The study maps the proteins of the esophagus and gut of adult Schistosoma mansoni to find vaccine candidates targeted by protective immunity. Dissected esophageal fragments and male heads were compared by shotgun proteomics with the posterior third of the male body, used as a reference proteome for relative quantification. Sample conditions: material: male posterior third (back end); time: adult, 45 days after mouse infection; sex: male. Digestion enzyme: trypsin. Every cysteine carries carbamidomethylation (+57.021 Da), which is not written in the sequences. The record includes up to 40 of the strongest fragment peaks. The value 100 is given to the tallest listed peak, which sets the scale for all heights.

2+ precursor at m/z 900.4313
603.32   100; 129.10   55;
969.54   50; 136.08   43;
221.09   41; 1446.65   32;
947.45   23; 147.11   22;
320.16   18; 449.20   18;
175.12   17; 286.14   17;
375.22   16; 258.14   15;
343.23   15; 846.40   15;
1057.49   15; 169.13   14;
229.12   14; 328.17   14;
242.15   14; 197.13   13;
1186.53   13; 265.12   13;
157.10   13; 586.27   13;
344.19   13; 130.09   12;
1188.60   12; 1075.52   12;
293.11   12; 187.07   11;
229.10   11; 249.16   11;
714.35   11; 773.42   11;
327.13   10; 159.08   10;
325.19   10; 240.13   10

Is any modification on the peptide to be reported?
No.

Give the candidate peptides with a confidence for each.
YGVEYIQTNEPMVEK
Assignment confidence: 99%
Could also be: none in contention

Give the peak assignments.
603.32 y5
129.10 y1-H2O
136.08 immonium Y
221.09 b2
947.45 y8
147.11 y1
320.16 b3
449.20 b4
286.14 internal GVE
375.22 y3
258.14 y2-H2O
846.40 y7
1057.49 y9-H2O
229.12 internal VE
328.17 internal PMV
242.15 internal IQ
265.12 internal EY-CO
157.10 internal GV
130.09 y1-NH3
1188.60 y10
293.11 internal EY
229.10 internal PM
714.35 y6-H2O

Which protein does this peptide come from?
pyrroline-5-carboxylate reductase (G4V8Z5), residues 92 to 106; number of other genes with the same peptide: 2.